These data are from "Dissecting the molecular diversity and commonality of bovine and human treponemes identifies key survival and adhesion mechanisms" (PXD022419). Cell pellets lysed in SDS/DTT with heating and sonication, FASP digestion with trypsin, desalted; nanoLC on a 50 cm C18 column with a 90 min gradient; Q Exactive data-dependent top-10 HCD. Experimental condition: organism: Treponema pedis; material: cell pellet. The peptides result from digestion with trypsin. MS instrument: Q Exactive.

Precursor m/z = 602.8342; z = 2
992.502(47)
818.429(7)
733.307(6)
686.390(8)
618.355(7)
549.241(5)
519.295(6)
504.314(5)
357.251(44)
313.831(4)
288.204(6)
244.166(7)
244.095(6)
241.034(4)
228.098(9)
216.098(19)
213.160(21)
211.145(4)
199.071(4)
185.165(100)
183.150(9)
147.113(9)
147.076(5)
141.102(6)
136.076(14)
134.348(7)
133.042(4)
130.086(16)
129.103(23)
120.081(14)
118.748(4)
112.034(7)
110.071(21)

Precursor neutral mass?
Evaluating 2 × (m/z − 1.00728) gives 1203.654 Da.

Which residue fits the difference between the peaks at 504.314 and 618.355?
It works out to 114.041, which fits asparagine (N) (residue mass 114.043).

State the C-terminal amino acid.
K, that is, lysine.

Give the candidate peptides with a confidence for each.
VISSAENFPIK (prob. 0.99)

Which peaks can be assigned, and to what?
ion	m/z
immonium F	120.081
y(1)-H2O	129.103
y(1)-NH3	130.086
y(1)	147.113
PI-CO internal	183.150
a(2)	185.165
PI internal	211.145
b(2)	213.160
y(3)	357.251
y(4)	504.314
y(5)	618.355
y(7)	818.429
y(9)	992.502

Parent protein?
FecR protein domain-containing protein (TPE_2594, S6A548, Treponema pedis), residues 560 to 570.

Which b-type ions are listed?
b2.

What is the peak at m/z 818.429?
The peak at m/z 818.429 is y(7): the last 7 residues (AENFPIK), charge 1+.